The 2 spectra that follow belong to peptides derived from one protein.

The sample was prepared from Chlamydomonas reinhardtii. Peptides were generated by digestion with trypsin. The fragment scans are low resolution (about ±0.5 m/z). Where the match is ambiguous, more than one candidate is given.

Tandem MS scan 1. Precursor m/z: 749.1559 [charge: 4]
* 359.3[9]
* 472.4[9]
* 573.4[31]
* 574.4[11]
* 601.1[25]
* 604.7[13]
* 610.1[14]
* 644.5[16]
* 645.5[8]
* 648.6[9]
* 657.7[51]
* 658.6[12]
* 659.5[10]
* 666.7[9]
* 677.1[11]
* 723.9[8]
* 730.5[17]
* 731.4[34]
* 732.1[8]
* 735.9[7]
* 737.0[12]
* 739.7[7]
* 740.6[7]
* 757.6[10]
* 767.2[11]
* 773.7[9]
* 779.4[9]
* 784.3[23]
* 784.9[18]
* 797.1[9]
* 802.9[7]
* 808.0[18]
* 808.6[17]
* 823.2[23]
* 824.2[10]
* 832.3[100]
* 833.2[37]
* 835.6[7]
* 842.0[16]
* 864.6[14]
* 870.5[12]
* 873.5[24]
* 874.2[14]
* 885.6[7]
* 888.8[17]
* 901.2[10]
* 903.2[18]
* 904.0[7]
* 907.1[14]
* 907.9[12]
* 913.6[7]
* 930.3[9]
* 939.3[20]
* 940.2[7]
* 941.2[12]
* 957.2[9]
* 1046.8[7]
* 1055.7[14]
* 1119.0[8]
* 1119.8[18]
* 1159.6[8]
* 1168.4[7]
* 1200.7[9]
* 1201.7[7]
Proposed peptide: AWGATTAPYVVTLYFRDPVQLATIAIR
Match confidence: 0.99
Assigned peaks: 359.3: y3, 472.4: y4, 573.4: y5, 644.5: y6, 757.6: y7, 885.6: y8, 677.1: y12++, 832.3: y14++, 888.8: y15++, 939.3: y16++, 1119.8: y19++, 1168.4: y20++, 779.4: y20+++, 802.9: y21+++, 870.5: y23+++, 666.7: b13++, 957.2: b17++, 1119.0: b20++, 657.7: b13-H2O++, 574.4: y5 isotope, 645.5: y6 isotope

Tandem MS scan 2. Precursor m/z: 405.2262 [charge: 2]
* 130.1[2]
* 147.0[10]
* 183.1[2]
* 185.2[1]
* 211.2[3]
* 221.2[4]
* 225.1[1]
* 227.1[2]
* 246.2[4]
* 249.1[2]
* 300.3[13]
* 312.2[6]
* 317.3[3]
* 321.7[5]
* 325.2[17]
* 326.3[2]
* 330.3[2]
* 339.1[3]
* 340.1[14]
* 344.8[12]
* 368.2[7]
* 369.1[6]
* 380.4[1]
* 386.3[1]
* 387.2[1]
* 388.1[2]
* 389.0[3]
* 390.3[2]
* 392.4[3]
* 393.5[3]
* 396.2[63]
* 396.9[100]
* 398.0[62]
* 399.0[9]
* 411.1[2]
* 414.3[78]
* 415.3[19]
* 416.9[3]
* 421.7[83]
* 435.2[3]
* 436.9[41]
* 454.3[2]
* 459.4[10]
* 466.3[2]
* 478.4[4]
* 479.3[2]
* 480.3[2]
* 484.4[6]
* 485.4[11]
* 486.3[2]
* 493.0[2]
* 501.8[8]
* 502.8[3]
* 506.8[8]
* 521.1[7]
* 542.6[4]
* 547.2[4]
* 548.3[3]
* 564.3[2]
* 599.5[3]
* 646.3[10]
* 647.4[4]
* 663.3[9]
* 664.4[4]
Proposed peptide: (pyro)-QVNAPAVK
Match confidence: 0.99
Assigned peaks: 147.0: y1, 246.2: y2, 317.3: y3, 414.3: y4, 485.4: y5, 599.5: y6, 211.2: b2, 325.2: b3, 564.3: b6, 663.3: b7, 130.1: y1-NH3, 547.2: b6-NH3, 646.3: b7-NH3, 183.1: a2, 368.2: a4, 300.3: y6++ or y3-NH3, 415.3: y4 isotope, 486.3: y5 isotope, 647.4: b7-NH3 isotope, 664.4: b7 isotope

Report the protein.
Uncharacterized protein (CHLRE_09g396800v5, A0A2K3DD56).

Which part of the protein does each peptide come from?
AWGATTAPYVVTLYFRDPVQLATIAIR (268-294), QVNAPAVK (295-302).

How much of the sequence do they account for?
35 of 416 residues (8%).